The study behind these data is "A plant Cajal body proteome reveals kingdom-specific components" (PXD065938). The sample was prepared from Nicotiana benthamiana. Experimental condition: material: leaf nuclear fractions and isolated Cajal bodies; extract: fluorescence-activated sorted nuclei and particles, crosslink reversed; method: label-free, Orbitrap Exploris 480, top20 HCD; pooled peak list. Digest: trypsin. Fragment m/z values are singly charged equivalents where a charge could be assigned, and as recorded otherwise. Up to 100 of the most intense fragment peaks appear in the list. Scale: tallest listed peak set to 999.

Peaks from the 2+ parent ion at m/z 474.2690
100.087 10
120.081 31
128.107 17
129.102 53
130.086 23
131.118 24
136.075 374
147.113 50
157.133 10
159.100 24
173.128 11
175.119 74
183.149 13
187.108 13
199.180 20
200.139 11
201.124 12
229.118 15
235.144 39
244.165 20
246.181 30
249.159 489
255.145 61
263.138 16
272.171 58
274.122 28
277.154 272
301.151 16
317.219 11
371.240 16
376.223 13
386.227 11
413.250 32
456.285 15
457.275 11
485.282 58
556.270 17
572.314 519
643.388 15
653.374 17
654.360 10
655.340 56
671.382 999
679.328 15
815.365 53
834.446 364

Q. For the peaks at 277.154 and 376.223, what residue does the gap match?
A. For a gap of 99.069, the match is valine (V), with residue mass 99.068.

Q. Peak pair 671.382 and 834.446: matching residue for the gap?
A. A residue mass of 163.063, that of tyrosine (Y), matches the observed gap of 163.064.

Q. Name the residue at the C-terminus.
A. Arginine, R.

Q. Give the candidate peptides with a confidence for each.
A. IYVSNVPR, 99%

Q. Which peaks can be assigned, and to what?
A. [(136.08, "Y immonium"), (175.12, "y1"), (187.11, "int VS"), (235.14, "int YV-CO"), (249.16, "a2"), (255.15, "y2-NH3"), (263.14, "int YV"), (272.17, "y2"), (277.15, "b2"), (301.15, "int VSN"), (371.24, "y3"), (376.22, "b3"), (485.28, "y4"), (572.31, "y5"), (653.37, "y6-H2O"), (654.36, "y6-NH3"), (671.38, "y6"), (834.45, "y7")]

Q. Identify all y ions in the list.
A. y1, y2, y3, y4, y5, y6 and y7.

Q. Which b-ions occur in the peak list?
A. b2 and b3.